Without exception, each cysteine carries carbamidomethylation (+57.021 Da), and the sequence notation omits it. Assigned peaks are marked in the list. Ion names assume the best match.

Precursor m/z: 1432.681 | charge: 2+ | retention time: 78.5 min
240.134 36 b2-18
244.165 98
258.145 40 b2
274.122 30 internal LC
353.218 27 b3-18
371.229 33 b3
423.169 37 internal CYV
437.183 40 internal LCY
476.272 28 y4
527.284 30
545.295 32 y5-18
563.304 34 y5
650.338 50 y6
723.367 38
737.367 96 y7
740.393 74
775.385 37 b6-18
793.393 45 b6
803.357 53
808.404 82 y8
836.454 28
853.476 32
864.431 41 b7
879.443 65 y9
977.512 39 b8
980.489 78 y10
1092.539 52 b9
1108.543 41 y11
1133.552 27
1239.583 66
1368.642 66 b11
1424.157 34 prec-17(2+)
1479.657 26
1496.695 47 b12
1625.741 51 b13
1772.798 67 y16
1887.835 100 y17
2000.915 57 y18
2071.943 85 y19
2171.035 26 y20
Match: EKLCYVALDFEQEMQTAASSSSLEK
Conf.: 0.90
PTMs: only the fixed ones
Monoisotopic mass: 2863.3256 Da
Intensity explained: 76%
Order not fixed by the main ion series: E1-K2, C4-Y5, F10-E11, S22-K25

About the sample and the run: Organism(s): Dreissena polymorpha. Protein digestion was performed with trypsin. Measurements were performed with Q Exactive as the instrument.